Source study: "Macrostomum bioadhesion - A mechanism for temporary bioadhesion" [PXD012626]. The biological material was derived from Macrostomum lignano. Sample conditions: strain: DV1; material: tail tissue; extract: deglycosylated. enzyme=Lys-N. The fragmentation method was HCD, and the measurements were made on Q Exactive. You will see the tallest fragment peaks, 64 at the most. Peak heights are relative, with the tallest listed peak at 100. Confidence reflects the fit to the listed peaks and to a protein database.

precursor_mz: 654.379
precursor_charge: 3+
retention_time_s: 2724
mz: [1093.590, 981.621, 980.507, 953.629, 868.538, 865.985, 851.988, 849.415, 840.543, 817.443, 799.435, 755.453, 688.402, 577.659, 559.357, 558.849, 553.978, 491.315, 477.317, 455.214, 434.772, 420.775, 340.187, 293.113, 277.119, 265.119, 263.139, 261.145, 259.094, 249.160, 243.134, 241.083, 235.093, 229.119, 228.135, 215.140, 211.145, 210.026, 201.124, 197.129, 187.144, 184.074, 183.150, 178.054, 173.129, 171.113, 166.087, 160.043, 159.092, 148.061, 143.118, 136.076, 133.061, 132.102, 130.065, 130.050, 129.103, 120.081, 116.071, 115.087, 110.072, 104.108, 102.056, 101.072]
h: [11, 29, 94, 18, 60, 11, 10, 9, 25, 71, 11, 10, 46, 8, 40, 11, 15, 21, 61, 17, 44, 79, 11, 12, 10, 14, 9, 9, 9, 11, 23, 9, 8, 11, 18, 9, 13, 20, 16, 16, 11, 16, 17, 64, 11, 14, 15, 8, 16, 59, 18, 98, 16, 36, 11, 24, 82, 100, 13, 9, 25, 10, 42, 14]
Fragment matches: {"132.102": "y1", "559.357": "y5", "688.402": "y6", "817.443": "y7", "980.507": "y8", "1093.590": "y9", "755.453": "b8", "868.538": "b9", "434.772": "b9 2+", "981.621": "b10", "491.315": "b10 2+", "865.985": "b16 2+", "799.435": "y7-H2O", "840.543": "a9", "953.629": "a10", "102.056": "imm. E", "136.076": "imm. Y"}
Putative peptide: GGVKRISGLIYEETRAVL - 0.90
Mods: none | Molecular formula: C87H149N25O26 | Monoisotopic mass: 1960.1106 Da | Explained intensity: 40% | Termini: one end was not made by the enzyme | Residues the ladder does not order: G1-G8, T14-A16